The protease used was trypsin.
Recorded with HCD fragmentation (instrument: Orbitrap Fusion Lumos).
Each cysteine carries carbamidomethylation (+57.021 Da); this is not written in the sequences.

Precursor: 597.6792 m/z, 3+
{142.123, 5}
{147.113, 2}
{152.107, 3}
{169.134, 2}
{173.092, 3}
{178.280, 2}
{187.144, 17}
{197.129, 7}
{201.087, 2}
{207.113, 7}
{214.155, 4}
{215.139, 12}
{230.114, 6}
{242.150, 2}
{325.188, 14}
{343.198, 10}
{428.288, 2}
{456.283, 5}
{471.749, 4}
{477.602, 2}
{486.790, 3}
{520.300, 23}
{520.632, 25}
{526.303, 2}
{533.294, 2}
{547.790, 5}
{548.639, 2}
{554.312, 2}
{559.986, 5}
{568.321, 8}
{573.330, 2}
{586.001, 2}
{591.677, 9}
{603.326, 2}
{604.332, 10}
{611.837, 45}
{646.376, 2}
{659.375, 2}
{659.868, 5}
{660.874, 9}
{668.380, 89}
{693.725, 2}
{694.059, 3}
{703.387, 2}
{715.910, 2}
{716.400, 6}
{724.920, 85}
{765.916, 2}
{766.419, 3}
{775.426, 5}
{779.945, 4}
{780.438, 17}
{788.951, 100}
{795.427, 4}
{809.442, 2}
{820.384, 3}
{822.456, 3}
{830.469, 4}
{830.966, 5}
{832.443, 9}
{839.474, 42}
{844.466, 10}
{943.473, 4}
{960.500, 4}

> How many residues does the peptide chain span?
The peptide is 15 residues long.

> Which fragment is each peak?
147.113 [y1 +K], 703.387 [y6], 486.790 [y8(2+) +LR], 568.321 [y9(2+) +Y], 611.837 [y10(2+) +S], 668.380 [y11(2+) +L], 724.920 [y12(2+) +I], 788.951 [y13(2+) +Q], 526.303 [y13(3+)], 839.474 [y14(2+) +T], 559.986 [y14(3+)], 215.139 [b2 +LT], 343.198 [b3 +Q], 456.283 [b4 +I], 603.326 [y10-17(2+)], 659.375 [y11-18(2+)], 659.868 [y11-17(2+)], 715.910 [y12-18(2+)], 779.945 [y13-18(2+)], 780.438 [y13-17(2+)], 830.469 [y14-18(2+)], 830.966 [y14-17(2+)], 197.129 [b2-18], 325.188 [b3-18], 187.144 [a2], 428.288 [a4], 591.677 [precursor-18(3+)], 214.155 [int. QI-28], 230.114 [int. TQ], 242.150 [int. QI]

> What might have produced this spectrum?
#1 LTQILSYLRQGTRNK, 99%